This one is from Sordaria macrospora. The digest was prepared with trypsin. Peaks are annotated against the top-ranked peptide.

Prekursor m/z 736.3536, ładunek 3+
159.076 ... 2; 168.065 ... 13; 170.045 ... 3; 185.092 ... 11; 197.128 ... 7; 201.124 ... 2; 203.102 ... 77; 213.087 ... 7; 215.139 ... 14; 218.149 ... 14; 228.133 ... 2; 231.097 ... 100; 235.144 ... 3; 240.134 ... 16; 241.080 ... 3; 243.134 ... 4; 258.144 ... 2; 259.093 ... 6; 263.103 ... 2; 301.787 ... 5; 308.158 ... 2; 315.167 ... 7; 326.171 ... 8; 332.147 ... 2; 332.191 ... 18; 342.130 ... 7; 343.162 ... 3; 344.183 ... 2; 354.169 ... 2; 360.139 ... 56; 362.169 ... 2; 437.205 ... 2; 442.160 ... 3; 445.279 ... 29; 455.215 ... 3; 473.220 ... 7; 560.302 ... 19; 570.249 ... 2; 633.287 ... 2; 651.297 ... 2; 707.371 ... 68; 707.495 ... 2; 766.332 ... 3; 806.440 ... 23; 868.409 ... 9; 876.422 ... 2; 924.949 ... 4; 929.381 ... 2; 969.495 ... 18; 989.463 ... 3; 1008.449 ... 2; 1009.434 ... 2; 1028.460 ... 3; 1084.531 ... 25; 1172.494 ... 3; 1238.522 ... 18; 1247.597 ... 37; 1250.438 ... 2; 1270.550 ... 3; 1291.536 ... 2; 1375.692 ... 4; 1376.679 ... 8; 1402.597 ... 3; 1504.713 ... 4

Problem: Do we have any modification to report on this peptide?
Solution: No, none.

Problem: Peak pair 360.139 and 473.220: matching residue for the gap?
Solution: The gap amounts to 113.081; the matching residue is leucine or isoleucine (L/I) at residue mass 113.084.

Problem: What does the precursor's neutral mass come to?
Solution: A neutral mass of 2206.039 Da follows from (m/z − 1.00728) × 3.

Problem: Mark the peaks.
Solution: 197.13 (int IT-18); 201.12 (y2-17); 203.10 (a2); 213.09 (b2-18); 215.14 (int IT); 218.15 (y2); 228.13 (int LN); 231.10 (b2); 240.13 (int EK-18); 241.08 (int EE-18); 243.13 (int EI); 258.14 (int EK); 259.09 (int EE); 263.10 (int FD); 315.17 (y3-17); 326.17 (int EIT-18); 332.15 (a3); 332.19 (y3); 342.13 (b3-18); 343.16 (int DLN); 344.18 (int EIT); 360.14 (b3); 362.17 (int VFD); 442.16 (int YDY); 445.28 (y4); 455.22 (b4-18); 473.22 (b4); 560.30 (y5); 707.37 (y6); 806.44 (y7); 969.50 (y8); 1084.53 (y9); 1238.52 (b10); 1247.60 (y10); 1375.69 (y11); 1504.71 (y12)

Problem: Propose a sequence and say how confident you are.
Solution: TEEITEEKYDYVFDLNAK (0.99)

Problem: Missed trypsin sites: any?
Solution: 1 found, after K8.

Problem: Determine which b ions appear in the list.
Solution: b2, b3, b4 and b10.

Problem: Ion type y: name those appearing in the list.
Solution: y2, y3, y4, y5, y6, y7, y8, y9, y10, y11 and y12.